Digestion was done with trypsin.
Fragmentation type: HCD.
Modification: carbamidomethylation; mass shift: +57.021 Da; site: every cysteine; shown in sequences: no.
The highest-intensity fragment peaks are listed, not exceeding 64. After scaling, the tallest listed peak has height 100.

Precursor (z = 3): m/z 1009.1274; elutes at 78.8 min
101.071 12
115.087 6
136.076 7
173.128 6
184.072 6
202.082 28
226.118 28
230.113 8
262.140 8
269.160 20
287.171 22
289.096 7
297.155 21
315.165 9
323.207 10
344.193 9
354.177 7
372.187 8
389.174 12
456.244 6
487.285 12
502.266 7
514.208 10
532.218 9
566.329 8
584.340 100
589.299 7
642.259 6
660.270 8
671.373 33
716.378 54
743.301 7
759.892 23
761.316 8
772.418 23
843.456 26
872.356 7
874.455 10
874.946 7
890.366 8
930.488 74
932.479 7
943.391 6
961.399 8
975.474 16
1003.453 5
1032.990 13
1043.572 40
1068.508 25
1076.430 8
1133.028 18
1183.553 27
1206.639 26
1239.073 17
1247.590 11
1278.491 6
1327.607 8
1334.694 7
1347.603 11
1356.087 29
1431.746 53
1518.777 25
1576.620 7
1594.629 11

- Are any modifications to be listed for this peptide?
  No modification to report.

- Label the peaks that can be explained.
  262.140 (y2), 487.285 (y4), 584.340 (y5), 671.373 (y6), 772.418 (y7), 843.456 (y8), 930.488 (y9), 1043.572 (y10), 1206.639 (y11), 1334.694 (y12), 1431.746 (y13), 716.378 (y13++), 1518.777 (y14), 759.892 (y14++), 975.474 (y18++), 1032.990 (y19++), 1068.508 (y20++), 1133.028 (y21++), 1183.553 (y22++), 1247.590 (y23++), 1327.607 (y24++), 202.082 (b3), 315.165 (b4), 372.187 (b5), 532.218 (b6), 660.270 (b7), 890.366 (b9), 961.399 (b10), 1076.430 (b11), 1278.491 (b13), 1594.629 (b16), 566.329 (y5-H2O), 1239.073 (y23-NH3++), 1347.603 (y25-NH3++), 184.072 (b3-H2O), 297.155 (b4-H2O), 354.177 (b5-H2O), 514.208 (b6-H2O), 642.259 (b7-H2O), 872.356 (b9-H2O), 943.391 (b10-H2O), 1576.620 (b16-H2O), 287.171 (a4), 344.193 (a5), 1003.453 (precursor-NH3+++), 226.118 (int(PQ)), 230.113 (int(QT)), 289.096 (int(CQ)), 323.207 (int(PPK)), 502.266 (int(PQYL)), 589.299 (int(PQYLS)), 101.071 (imm(Q)), 136.076 (imm(Y))

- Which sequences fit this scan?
  1) GGSLGCQTEADSDTQSPQYLSATSPPKDK	0.99

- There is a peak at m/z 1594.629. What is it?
  The ion b16 accounts for m/z 1594.629: the first 16 residues (GGSLGCQTEADSDTQS), charge 1+.

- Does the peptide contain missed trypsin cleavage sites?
  1, namely after K27.

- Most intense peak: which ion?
  m/z 584.340 represents y5, namely the last 5 residues (PPKDK), charge 1+.